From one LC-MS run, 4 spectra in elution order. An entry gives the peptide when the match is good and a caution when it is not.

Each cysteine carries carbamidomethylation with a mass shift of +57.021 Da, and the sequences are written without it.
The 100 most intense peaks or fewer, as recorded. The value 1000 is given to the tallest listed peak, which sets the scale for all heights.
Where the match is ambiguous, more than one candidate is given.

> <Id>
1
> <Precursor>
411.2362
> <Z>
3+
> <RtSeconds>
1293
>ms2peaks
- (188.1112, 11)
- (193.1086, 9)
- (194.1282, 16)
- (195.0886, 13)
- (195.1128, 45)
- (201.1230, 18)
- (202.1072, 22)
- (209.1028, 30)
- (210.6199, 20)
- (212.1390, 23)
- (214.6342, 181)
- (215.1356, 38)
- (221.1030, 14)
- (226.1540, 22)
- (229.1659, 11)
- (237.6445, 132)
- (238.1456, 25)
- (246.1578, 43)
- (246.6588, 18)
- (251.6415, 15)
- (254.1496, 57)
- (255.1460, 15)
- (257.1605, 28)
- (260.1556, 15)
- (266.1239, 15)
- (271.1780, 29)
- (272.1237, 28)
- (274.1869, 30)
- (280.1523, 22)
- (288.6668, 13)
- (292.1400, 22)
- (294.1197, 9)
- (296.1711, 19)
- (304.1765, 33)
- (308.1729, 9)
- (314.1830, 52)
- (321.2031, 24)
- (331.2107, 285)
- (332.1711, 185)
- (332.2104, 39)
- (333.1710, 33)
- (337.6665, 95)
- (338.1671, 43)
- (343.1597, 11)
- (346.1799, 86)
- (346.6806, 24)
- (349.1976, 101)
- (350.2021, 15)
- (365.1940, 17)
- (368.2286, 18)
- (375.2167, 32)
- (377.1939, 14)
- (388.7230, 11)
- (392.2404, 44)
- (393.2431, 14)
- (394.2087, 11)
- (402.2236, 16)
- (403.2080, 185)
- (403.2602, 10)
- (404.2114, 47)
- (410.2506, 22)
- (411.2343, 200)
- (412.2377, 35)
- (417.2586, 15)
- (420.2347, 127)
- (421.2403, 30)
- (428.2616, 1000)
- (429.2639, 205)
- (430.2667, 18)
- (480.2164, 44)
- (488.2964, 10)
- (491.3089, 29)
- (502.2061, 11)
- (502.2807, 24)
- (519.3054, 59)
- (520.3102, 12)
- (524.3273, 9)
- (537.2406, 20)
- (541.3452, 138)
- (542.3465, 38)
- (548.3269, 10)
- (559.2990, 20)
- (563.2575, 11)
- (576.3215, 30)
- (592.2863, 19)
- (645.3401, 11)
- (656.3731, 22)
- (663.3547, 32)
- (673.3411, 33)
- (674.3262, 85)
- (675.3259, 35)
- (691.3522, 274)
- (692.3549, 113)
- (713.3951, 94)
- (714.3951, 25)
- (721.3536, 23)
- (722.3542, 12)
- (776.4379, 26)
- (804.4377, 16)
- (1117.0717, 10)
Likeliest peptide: (+26.02)-KGHAVGDIPGVR [90%]
Bond coverage: 9 of 11
Protein: Small ribosomal subunit protein uS12 (RPS23, P62266)
Peak annotations: 274.1869 [y2], 331.2107 [y3], 428.2616 [y4], 214.6342 [y4++], 541.3452 [y5], 271.1780 [y5++], 656.3731 [y6], 713.3951 [y7], 212.1390 [b2], 349.1976 [b3], 420.2347 [b4], 210.6199 [b4++], 519.3054 [b5], 260.1556 [b5++], 576.3215 [b6], 288.6668 [b6++], 691.3522 [b7], 346.1799 [b7++], 804.4377 [b8], 257.1605 [y2-NH3], 314.1830 [y3-NH3], 410.2506 [y4-H2O], 194.1282 [b2-H2O], 195.1128 [b2-NH3], 332.1711 [b3-NH3], 402.2236 [b4-H2O], 403.2080 [b4-NH3], 202.1072 [b4-NH3++], 502.2807 [b5-NH3], 251.6415 [b5-NH3++], 559.2990 [b6-NH3], 280.1523 [b6-NH3++], 673.3411 [b7-H2O], 674.3262 [b7-NH3], 337.6665 [b7-NH3++], 394.2087 [b8-NH3++], 321.2031 [a3], 392.2404 [a4], 491.3089 [a5], 548.3269 [a6], 663.3547 [a7], 776.4379 [a8], 411.2343 [prec+++], 195.0886 [internal-GH], 209.1028 [internal-HA], 254.1496 [internal-PGV], 266.1239 [internal-GHA], 272.1237 [internal-VGD], 308.1729 [internal-HAV], 343.1597 [internal-AVGD], 365.1940 [internal-GHAV], 215.1356 [y4++ isotope], 333.1710 [b3-NH3 isotope], 338.1671 [b7-NH3++ isotope], 346.6806 [b7++ isotope], 350.2021 [b3 isotope], 393.2431 [a4 isotope], 404.2114 [b4-NH3 isotope], 421.2403 [b4 isotope], 429.2639 [y4 isotope], 430.2667 [y4 2nd isotope], 520.3102 [b5 isotope], 542.3465 [y5 isotope], 675.3259 [b7-NH3 isotope], 692.3549 [b7 isotope], 714.3951 [y7 isotope]

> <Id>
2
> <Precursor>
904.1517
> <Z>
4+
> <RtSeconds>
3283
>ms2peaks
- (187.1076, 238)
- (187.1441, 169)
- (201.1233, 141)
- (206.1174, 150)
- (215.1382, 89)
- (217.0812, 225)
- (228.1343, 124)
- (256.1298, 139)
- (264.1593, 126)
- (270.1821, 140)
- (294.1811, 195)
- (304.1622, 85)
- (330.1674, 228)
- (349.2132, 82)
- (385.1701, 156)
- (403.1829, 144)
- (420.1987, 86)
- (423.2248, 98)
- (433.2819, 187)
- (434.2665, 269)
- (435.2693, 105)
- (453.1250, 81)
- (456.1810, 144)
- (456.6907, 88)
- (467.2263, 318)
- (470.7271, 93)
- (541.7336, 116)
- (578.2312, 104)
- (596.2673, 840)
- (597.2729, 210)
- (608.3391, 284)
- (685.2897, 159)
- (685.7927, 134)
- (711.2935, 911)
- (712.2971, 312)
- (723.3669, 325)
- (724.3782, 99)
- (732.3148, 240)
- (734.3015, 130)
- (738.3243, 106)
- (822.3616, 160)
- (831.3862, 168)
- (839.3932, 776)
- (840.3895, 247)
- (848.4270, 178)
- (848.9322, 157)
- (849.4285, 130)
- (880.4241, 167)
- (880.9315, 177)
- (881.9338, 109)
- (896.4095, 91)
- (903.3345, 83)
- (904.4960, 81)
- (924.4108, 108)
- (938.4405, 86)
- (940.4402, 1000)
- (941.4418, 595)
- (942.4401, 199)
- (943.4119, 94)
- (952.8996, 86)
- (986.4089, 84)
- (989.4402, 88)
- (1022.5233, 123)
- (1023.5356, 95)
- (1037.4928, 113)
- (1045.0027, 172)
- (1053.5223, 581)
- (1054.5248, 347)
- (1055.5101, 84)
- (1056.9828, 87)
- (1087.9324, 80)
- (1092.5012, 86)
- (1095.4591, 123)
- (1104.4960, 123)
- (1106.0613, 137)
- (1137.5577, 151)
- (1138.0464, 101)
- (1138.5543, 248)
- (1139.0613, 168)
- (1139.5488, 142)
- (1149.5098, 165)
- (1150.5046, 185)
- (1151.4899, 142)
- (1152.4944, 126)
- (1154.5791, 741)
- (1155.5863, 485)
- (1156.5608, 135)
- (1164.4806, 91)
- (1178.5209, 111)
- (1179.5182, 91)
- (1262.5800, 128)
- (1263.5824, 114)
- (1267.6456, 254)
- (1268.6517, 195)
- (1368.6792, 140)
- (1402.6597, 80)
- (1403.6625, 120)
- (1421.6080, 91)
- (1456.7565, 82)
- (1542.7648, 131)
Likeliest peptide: GKATFTADTSSN(+0.98)TAYM(+15.99)QLSSLTSEDSAVYYCAR [30%]; alternatively GKATFTADTSSNTAYM(+15.99)QLSSLTSEDSAVYYCAR picked at isotope +1 [20%]; alternatively GKATFTADTSSNTAYM(+15.99)Q(+0.98)LSSLTSEDSAVYYCAR [5%]
The extra dalton could be deamidation or an isotope peak.
Peak annotations, taking the likeliest candidate: 732.3148 [y5], 831.3862 [y6], 989.4402 [y8], 1104.4960 [y9], 1421.6080 [y12], 711.2935 [y12++]

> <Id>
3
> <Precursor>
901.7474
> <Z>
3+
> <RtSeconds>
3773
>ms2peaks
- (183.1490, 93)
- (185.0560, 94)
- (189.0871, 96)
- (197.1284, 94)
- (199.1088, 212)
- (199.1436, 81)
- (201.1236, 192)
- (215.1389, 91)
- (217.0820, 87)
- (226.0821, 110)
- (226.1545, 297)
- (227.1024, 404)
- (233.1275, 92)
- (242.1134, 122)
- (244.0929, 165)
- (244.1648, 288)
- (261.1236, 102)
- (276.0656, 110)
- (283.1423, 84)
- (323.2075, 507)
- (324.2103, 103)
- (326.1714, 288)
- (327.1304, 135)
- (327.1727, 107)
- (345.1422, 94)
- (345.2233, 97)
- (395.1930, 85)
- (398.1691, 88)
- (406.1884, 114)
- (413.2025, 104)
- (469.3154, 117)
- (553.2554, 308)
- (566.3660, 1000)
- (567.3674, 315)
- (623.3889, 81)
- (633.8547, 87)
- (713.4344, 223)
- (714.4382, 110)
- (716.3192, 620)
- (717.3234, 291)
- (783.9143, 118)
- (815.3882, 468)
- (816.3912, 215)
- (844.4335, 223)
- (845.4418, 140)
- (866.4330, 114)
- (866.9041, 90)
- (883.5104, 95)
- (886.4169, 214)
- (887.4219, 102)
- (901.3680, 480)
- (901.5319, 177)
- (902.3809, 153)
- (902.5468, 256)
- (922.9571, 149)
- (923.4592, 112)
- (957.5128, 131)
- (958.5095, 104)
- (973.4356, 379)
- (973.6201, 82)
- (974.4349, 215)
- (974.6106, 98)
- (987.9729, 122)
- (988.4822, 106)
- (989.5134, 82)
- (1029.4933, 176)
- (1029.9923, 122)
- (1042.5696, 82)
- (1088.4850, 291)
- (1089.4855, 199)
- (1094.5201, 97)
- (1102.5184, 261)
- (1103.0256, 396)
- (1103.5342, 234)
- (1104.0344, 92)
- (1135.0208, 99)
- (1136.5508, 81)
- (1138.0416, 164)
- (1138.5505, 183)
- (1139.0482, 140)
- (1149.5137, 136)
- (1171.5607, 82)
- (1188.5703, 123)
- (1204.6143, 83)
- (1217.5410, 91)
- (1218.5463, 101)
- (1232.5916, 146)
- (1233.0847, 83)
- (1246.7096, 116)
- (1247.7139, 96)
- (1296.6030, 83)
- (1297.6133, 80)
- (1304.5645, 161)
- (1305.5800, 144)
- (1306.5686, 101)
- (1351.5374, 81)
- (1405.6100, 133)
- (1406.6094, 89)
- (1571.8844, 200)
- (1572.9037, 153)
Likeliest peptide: SSNTAYMQLTSLTSEDSAVYFCAR picked at isotope +1 [85%]
Chemical formula: C114H176N30O42S2
Bond coverage: 8 of 23
Peak annotations: 406.1884 [y3], 553.2554 [y4], 716.3192 [y5], 815.3882 [y6], 886.4169 [y7], 1088.4850 [y9], 1304.5645 [y11], 1405.6100 [y12], 261.1236 [a3], 717.3234 [y5 isotope], 816.3912 [y6 isotope], 887.4219 [y7 isotope], 1089.4855 [y9 isotope], 1406.6094 [y12 isotope]

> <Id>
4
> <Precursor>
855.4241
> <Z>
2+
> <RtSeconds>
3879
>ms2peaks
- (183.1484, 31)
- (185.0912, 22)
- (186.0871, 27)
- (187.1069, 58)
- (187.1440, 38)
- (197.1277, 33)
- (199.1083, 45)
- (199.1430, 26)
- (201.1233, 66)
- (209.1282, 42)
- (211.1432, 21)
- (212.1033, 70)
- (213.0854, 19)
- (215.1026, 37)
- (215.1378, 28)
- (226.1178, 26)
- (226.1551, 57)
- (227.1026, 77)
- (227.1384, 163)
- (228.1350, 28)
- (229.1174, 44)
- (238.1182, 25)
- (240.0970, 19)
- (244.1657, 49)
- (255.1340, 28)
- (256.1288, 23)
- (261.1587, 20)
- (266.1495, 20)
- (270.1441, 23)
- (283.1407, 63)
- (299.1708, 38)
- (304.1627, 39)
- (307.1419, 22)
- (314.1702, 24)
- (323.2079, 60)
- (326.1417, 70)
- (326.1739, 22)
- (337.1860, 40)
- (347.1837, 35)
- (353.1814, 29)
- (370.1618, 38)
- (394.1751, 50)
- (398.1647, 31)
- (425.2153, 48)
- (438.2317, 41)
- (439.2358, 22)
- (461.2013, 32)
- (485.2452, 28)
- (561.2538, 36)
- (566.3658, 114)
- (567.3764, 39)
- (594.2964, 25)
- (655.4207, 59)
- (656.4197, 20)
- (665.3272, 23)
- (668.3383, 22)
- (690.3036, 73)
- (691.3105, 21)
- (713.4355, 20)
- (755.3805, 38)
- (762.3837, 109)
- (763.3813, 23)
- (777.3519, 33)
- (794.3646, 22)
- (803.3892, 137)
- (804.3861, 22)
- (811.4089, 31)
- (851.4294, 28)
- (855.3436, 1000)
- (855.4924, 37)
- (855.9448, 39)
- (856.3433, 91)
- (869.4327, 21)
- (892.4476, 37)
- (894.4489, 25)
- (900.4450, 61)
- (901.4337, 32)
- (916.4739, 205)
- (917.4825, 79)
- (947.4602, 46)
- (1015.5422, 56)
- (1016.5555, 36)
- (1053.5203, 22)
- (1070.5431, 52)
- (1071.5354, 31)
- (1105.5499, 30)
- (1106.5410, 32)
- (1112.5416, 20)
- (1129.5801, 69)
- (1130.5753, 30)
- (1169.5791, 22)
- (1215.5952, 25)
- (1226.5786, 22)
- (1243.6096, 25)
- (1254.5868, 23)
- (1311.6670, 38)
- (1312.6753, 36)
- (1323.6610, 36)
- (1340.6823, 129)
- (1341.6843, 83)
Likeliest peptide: (+26.02)-DLDPNNVIIEQEER [85%]
Bond coverage: 10 of 13
Protein: Zinc finger CCHC domain-containing protein 17 (ZCCHC17, Q9NP64)
Peak annotations: 304.1627 [y2], 561.2538 [y4], 690.3036 [y5], 803.3892 [y6], 916.4739 [y7], 1015.5422 [y8], 1129.5801 [y9], 1243.6096 [y10], 1340.6823 [y11], 255.1340 [b2], 370.1618 [b3], 794.3646 [b7], 1112.5416 [y9-NH3], 1323.6610 [y11-NH3], 777.3519 [b7-NH3], 227.1384 [a2], 425.2153 [internal-PNNV], 691.3105 [y5 isotope], 804.3861 [y6 isotope], 917.4825 [y7 isotope], 1130.5753 [y9 isotope], 1341.6843 [y11 isotope]

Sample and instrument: Cleaved with trypsin. Instrument used: Q Exactive. Fragmentation used: HCD.